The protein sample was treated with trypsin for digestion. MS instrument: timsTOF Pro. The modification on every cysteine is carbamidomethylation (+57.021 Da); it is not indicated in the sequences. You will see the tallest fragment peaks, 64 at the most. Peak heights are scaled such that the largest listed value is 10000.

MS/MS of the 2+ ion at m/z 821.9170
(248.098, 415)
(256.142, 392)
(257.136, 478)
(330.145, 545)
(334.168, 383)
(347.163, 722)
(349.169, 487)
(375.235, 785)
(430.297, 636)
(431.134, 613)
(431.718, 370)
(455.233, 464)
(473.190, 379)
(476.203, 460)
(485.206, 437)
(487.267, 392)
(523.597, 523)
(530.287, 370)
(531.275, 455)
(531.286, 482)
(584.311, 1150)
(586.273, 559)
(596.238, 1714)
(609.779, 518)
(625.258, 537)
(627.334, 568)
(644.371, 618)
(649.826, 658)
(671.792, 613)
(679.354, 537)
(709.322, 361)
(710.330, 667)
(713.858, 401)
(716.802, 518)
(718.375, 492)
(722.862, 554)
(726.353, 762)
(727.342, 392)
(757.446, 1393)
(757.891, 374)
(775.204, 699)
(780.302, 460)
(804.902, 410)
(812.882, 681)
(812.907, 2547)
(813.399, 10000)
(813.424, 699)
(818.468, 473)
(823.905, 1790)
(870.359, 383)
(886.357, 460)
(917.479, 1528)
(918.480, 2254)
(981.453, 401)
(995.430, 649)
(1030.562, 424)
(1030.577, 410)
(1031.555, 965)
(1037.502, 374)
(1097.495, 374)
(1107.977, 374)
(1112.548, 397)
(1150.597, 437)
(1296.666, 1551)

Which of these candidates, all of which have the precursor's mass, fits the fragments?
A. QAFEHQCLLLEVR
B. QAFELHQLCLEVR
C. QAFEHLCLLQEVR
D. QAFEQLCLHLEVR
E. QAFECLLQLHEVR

Option C. b and y ions matched: 4 for A, 5 for B, 10 for C, 3 for D and 3 for E.

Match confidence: 99%
Interpreted peaks: {"813.40": "p-NH3++", "812.91": "p-H2O++", "596.24": "b5-NH3", "1296.67": "y10", "917.48": "y7", "757.45": "y6", "584.31": "y9++", "726.35": "b6", "347.16": "b3", "644.37": "y5", "627.33": "y5-NH3", "330.15": "b3-NH3", "531.29": "y4", "476.20": "b4", "1150.60": "y9-NH3", "1030.58": "y8", "713.86": "y11-NH3++", "981.45": "b8-H2O", "1112.55": "b9", "757.89": "y12++", "709.32": "b6-NH3"}